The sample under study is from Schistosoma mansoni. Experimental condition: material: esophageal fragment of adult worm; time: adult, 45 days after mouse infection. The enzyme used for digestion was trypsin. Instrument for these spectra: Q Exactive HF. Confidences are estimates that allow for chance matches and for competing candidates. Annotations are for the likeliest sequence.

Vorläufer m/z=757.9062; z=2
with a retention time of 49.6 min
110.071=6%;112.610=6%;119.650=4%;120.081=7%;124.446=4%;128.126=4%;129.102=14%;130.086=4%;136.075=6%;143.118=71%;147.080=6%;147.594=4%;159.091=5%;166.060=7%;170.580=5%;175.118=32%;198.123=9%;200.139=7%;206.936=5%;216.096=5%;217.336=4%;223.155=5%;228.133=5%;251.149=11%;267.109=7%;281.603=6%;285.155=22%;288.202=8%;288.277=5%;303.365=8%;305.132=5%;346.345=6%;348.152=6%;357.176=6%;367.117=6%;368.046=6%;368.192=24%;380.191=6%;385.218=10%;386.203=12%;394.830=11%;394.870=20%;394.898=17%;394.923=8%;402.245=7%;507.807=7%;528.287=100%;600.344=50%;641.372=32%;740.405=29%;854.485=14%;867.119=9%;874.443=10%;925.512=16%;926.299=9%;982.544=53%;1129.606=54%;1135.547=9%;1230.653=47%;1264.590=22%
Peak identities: y1 = 175.12, y4 = 528.29, y5 = 641.37, y7 = 854.49, y8 = 925.51, y9 = 982.54, y10 = 1129.61, y11 = 1230.65, b2 = 285.16, b3 = 386.20, b8 = 874.44, b3-H2O = 368.19, a1 = 143.12, internal-NT = 216.10, Imm-F = 120.08
Call: [Carbamidomethyl]-INTFGANVIPQQR
How sure: low